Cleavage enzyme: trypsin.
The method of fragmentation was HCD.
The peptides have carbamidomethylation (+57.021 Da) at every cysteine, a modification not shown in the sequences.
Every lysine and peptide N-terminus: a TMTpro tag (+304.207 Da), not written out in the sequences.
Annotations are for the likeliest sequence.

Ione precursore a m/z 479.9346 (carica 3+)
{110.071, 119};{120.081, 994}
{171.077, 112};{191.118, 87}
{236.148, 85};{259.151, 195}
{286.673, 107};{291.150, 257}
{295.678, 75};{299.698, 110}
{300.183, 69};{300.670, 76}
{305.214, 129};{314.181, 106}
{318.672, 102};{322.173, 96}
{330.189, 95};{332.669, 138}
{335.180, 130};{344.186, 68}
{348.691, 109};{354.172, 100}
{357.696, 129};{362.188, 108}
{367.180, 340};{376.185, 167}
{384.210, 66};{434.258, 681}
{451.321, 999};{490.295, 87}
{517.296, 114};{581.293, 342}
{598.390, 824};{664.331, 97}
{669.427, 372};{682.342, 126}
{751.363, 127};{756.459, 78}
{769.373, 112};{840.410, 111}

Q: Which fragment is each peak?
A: 451.321 (y(1)), 120.081 (F immonium), 598.390 (y(2)), 434.258 (b(1)), 669.427 (y(3)), 581.293 (b(2)), 305.214 (cleaved tag), 751.363 (b(4)-H2O), 682.342 (b(3)), 517.296 (b(2)-CH4SO), 769.373 (b(4)), 840.410 (b(5)), 299.698 (y(2)++), 664.331 (b(3)-H2O), 756.459 (y(4))

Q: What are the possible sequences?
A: EM(+15.99)TSAFK (confident, 99%)

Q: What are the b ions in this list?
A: b1, b2, b3, b4 and b5.